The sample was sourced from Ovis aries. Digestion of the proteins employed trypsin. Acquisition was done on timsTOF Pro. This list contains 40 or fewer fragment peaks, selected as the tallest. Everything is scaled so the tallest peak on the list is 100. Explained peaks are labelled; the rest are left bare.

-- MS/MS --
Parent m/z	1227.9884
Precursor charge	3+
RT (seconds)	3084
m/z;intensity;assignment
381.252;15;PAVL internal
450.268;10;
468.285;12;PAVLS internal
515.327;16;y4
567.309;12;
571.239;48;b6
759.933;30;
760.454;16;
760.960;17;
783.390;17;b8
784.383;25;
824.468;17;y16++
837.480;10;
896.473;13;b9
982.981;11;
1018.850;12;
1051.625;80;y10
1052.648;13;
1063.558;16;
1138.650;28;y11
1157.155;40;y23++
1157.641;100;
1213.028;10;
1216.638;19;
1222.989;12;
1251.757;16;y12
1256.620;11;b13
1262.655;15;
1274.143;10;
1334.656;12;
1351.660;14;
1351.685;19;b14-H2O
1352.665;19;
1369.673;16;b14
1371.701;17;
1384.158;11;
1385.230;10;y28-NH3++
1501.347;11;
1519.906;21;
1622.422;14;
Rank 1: DSAPAELVLSDGTLPAPELSAEPAVLSPTPGALVQLR
Match probability: 0.90
Modified residues: none
Molecular formula: C163H269N41O55
Calculated mass: 3680.9513 Da
Intensity explained: 44%
Bonds covered: 10 of 36
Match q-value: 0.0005
Stretches of unproven order: D1-E6, L7-V8, S10-T13, P15-A21, E22-V25, P28-L33, V34-R37